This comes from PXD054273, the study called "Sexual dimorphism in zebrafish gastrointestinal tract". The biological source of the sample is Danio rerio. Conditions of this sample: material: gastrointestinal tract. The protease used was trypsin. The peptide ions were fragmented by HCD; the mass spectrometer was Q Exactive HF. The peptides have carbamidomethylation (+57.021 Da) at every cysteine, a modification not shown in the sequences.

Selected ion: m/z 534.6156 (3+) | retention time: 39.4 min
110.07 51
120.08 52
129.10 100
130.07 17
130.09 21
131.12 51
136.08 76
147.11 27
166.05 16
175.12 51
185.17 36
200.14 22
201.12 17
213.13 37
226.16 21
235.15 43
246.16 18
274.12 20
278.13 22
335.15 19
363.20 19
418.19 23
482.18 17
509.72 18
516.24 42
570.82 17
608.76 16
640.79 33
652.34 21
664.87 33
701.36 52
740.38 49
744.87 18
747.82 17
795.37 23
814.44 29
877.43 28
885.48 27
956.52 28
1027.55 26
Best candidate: LCSTLAAALGKPEDR
Probability: 99%
Other possibilities: none
Modified residues: only the fixed ones
Molecular formula: C67H116N20O23S
Share of listed intensity explained: 27%
Backbone bonds with an ion: 10 of 14
Precursor neutral mass: 1600.825 Da
Ions assigned:
110.07 51 ?
120.08 52 ?
129.10 100 ?
130.07 17 ?
130.09 21 ?
131.12 51 ?
136.08 76 ?
147.11 27 ?
166.05 16 ?
175.12 51 y1
185.17 36 ?
200.14 22 ?
201.12 17 ?
213.13 37 ?
226.16 21 ?
235.15 43 ?
246.16 18 ?
274.12 20 b2
278.13 22 ?
335.15 19 ?
363.20 19 ?
418.19 23 ?
482.18 17 ?
509.72 18 ?
516.24 42 y4
570.82 17 y11^2
608.76 16 ?
640.79 33 ?
652.34 21 ?
664.87 33 y13^2
701.36 52 y6
740.38 49 ?
744.87 18 y14^2
747.82 17 ?
795.37 23 ?
814.44 29 y7
877.43 28 ?
885.48 27 y8
956.52 28 y9
1027.55 26 y10